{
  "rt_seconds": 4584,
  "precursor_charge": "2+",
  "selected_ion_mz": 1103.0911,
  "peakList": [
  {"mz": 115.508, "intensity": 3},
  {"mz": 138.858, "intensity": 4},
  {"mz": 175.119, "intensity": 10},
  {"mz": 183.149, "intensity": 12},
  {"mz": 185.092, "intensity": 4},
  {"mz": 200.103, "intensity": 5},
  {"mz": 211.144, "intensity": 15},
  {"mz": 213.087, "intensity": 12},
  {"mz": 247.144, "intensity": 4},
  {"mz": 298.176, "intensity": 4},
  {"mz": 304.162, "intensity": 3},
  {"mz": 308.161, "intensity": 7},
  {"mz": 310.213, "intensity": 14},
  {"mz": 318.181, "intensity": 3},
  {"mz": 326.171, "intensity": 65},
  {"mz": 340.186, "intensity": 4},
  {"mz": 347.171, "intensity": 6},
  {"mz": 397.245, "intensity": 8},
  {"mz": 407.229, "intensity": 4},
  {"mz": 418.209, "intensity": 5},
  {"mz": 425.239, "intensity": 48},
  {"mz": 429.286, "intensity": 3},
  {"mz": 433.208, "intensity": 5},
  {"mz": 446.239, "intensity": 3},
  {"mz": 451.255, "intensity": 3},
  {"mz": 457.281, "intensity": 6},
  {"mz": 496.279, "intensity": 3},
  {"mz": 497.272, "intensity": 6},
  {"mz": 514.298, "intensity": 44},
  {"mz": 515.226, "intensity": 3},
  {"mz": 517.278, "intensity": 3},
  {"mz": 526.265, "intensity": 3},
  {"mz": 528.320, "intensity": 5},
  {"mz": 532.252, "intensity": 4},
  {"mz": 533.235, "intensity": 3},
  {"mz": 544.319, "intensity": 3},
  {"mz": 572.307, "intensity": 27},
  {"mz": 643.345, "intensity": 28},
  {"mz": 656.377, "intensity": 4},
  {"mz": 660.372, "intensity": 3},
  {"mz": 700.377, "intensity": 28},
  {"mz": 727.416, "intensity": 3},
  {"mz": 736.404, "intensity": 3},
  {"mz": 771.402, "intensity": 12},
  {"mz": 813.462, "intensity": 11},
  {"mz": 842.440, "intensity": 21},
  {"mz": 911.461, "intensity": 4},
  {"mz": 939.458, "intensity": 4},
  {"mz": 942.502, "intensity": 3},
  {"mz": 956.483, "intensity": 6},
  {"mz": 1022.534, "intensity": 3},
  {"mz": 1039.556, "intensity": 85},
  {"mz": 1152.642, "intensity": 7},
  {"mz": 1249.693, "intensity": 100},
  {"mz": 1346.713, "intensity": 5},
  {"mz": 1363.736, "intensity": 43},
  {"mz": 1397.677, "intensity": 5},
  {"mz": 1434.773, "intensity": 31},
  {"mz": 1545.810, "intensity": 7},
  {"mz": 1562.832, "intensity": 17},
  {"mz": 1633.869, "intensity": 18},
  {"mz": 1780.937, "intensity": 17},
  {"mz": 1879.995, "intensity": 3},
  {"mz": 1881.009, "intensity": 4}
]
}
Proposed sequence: DPIVFAQANPIPEIWPIER
Estimated confidence: near certain, 99%
Mods: none
Chemical formula: C104H157N25O28
Theoretical neutral mass: 2204.1630 Da
Matched intensity: 94%
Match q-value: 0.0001
From protein: NAD-dependent malic enzyme (GQ588_06390, A0A857DG73)
Location: 284-302
Species: Dehalobacter restrictus
Measured neutral mass: 2204.168 Da
Residues the ladder does not order: D1-P2, P16-I17
Fragment assignments:
y1: 175.119
PI-CO internal: 183.149
a2: 185.092
AQ internal: 200.103
PI internal: 211.144
b2: 213.087
VF internal: 247.144
a3: 298.176
y2: 304.162
b3-H2O: 308.161
PIV internal: 310.213
VFA internal: 318.181
b3: 326.171
IPE internal: 340.186
FAQ internal: 347.171
a4: 397.245
b4-H2O: 407.229
FAQA internal: 418.209
b4: 425.239
VFAQ internal: 446.239
PIVF internal: 457.281
y4-NH3: 497.272
y4: 514.298
PEIW internal: 526.265
PIVFA internal: 528.320
b5: 572.307
b6: 643.345
PIVFAQ internal: 656.377
y5: 700.377
PIPEIW internal: 736.404
b7: 771.402
y6: 813.462
b8: 842.440
b9-NH3: 939.458
y7: 942.502
b9: 956.483
y8-NH3: 1022.534
y8: 1039.556
y9: 1152.642
y10: 1249.693
y11-NH3: 1346.713
y11: 1363.736
y12: 1434.773
y13-NH3: 1545.810
y13: 1562.832
y14: 1633.869
y15: 1780.937
y16: 1879.995
y16 isotope: 1881.009

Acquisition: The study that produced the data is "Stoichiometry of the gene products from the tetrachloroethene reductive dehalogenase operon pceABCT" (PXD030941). The origin of the sample is Dehalobacter restrictus. Digestion: trypsin. Tandem mass spectra were obtained on Orbitrap Exploris 480 by means of HCD fragmentation.